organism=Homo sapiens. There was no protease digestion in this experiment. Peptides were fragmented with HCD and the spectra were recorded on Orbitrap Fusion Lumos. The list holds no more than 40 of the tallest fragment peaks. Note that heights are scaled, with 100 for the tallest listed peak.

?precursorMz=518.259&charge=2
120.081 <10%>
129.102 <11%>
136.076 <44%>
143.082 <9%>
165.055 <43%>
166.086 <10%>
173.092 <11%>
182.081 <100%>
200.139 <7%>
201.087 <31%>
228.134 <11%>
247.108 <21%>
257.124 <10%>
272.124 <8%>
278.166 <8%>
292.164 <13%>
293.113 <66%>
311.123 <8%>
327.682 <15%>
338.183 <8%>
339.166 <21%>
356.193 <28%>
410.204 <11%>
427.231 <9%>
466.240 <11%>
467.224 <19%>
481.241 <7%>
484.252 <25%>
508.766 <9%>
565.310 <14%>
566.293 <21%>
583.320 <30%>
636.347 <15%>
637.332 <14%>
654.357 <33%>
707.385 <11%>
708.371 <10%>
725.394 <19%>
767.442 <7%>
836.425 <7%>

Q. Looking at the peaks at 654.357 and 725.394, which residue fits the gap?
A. They sit 71.037 apart, and that matches alanine (A) (residue mass 71.037).

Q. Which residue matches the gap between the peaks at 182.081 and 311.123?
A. A difference of 129.042 is observed; it matches glutamate (E), residue mass 129.043.

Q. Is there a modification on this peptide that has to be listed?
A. Nope.

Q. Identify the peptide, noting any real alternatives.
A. QVQQVAAEY
Assignment confidence: 99%
Lower-ranked matches: none

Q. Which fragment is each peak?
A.
* 136.076 = imm. Y
* 143.082 = AA internal
* 173.092 = AE-CO internal
* 182.081 = y1
* 200.139 = a2
* 201.087 = AE internal
* 228.134 = b2
* 257.124 = QQ internal
* 272.124 = AAE internal
* 293.113 = y2-H2O
* 311.123 = y2
* 338.183 = b3-H2O
* 339.166 = b3-NH3
* 356.193 = b3
* 427.231 = QQVA internal
* 466.240 = b4-H2O
* 467.224 = b4-NH3
* 484.252 = b4
* 565.310 = b5-H2O
* 566.293 = b5-NH3
* 583.320 = b5
* 636.347 = b6-H2O
* 637.332 = b6-NH3
* 654.357 = b6
* 707.385 = b7-H2O
* 708.371 = b7-NH3
* 725.394 = b7
* 836.425 = b8-H2O